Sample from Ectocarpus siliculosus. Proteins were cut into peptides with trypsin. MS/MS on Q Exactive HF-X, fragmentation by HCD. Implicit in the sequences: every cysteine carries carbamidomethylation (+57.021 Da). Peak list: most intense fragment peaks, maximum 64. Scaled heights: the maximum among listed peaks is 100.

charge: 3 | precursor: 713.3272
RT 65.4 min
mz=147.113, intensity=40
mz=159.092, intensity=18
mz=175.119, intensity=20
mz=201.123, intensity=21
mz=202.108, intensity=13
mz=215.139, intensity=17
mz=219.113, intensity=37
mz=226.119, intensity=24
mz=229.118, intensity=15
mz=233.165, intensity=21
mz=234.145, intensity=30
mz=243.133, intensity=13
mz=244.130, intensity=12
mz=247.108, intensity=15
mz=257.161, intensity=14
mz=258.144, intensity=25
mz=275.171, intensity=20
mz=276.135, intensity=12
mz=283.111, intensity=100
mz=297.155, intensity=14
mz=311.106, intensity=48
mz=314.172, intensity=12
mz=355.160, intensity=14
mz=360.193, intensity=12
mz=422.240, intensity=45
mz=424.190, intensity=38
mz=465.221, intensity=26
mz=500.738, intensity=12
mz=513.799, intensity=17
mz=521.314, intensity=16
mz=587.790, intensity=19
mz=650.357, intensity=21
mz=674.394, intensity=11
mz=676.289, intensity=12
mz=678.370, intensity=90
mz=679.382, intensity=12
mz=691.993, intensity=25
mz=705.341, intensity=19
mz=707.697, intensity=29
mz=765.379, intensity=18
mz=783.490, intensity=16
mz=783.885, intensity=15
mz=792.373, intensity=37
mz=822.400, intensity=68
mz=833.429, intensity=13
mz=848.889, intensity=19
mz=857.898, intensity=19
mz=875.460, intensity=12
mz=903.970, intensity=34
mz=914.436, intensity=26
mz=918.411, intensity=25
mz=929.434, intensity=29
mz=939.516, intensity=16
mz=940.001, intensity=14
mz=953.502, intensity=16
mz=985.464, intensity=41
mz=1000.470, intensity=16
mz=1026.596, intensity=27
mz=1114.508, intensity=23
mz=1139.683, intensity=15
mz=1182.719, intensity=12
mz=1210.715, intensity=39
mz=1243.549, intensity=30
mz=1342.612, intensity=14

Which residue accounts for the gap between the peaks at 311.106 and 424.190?
The spacing comes out at 113.084. That corresponds to leucine or isoleucine (L/I), residue mass 113.084.

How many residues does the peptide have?
Peptide length = 17 residues.

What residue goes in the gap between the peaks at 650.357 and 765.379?
Observed difference: 115.022. Matching residue: aspartate (D). Residue mass: 115.027.

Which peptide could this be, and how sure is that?
M(+15.99)YIQ(+0.98)DKVEEYGDEVFQK
Reliability: 95%
Could also be: none

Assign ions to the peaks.
283.111,a2
822.400,y7
311.106,b2
422.240,y3
985.464,y8
147.113,y1
424.190,b3
1243.549,y10
914.436,y15^2+
258.144,y2-NH3
691.993,precursor-CH4SO^3+
1114.508,y9
650.357,y5
275.171,y2
848.889,y14-H2O^2+
857.898,y14^2+
765.379,y6
247.108,b2-CH4SO
257.161,y2-H2O
1342.612,y11
360.193,b3-CH4SO

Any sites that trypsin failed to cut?
The enzyme failed to cut after K6, giving a count of 1.

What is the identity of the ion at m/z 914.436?
The ion y15^2+ accounts for m/z 914.436: the last 15 residues (IQDKVEEYGDEVFQK), charge 2+.

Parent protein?
ferredoxin--NADP(+) reductase (Esi_0112_0005, D8LCX8), residues 317 to 333.